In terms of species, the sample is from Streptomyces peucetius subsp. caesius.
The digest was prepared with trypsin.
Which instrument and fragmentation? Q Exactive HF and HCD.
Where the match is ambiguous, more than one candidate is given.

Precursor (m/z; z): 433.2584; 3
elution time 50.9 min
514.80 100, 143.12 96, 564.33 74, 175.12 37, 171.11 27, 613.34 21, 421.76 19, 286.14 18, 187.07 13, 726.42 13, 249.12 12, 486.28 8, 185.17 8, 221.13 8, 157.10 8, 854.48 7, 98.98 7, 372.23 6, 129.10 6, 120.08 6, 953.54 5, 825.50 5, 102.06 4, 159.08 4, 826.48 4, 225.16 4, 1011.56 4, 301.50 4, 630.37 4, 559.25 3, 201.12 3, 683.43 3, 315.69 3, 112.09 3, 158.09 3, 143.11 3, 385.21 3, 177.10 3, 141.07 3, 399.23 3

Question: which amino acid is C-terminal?
Arginine (R)

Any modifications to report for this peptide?
No.

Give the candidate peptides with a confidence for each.
GLVGEVIGRIER
Reliability: 99%
Could also be: none in contention

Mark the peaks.
102.06 [immonium E], 112.09 [immonium R-NH3], 129.10 [internal-VG-CO], 143.12 [a2], 157.10 [internal-VG], 158.09 [y1-NH3], 159.08 [internal-GE-CO], 171.11 [b2], 175.12 [y1], 187.07 [internal-GE], 286.14 [internal-VGE], 315.69 [y5++], 372.23 [y6++], 385.21 [internal-VGEV], 399.23 [internal-LVGE], 421.76 [y7++], 486.28 [y8++], 514.80 [y9++], 564.33 [y10++], 613.34 [y5-NH3], 630.37 [y5], 726.42 [y6-NH3], 825.50 [y7-NH3], 1011.56 [y9-NH3]

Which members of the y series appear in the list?
y1, y5, y6, y7, y8, y9 and y10.

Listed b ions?
b2.

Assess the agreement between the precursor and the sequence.
Since the calculated m/z is 433.2577, the error works out to +1.5 ppm.

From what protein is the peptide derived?
Nucleoside diphosphate kinase (ndk, A0ABY6I815), residues 17 to 28.